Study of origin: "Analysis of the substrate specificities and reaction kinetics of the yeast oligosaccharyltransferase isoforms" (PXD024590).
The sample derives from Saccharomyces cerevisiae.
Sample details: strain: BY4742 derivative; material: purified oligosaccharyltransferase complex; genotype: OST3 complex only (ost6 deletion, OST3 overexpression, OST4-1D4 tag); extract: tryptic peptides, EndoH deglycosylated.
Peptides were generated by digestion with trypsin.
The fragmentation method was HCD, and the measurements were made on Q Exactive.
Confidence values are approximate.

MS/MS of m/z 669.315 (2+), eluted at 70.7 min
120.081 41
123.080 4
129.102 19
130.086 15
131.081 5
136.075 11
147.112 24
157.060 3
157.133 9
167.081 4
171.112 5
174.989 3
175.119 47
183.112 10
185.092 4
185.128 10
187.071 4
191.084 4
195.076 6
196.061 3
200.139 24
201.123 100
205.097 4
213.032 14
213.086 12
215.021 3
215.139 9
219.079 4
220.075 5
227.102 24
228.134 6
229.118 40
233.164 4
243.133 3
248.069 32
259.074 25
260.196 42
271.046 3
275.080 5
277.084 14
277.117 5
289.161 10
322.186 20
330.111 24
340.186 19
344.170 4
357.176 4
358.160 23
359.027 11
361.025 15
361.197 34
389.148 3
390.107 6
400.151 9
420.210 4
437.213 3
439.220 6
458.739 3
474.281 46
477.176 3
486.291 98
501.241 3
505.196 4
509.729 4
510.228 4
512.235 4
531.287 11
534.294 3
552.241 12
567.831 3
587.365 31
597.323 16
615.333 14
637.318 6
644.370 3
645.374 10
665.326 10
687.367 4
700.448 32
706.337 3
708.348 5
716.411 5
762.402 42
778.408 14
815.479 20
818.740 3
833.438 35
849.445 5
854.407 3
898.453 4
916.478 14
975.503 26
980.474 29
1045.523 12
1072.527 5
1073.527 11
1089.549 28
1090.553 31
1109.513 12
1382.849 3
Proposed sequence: N(+0.98)LEM(+15.99)AFEPEIK
Assignment confidence: 98%
PTMs: deamidation on N1 and oxidation on M4
Chemical formula: C59H92N12O21S
Bond coverage: 8 of 10
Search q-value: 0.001
Protein match: Dolichyl-diphosphooligosaccharide--protein glycosyltransferase subunit SWP1 (SWP1, Q02795)
Residues: 91-101
Assignments: 120.081: Imm-F, 129.102: y1-H2O, 130.086: y1-NH3, 147.112: y1, 201.123: a2, 229.118: b2, 260.196: y2, 340.186: int PEI, 358.160: b3, 486.291: y4, 505.196: b4, 512.235: b5-CH4SO, 597.323: y5-H2O, 615.333: y5, 637.318: precursor-CH4SO^2, 762.402: y6, 833.438: y7, 916.478: y8-CH4SO, 980.474: y8, 1045.523: y9-CH4SO, 1109.513: y9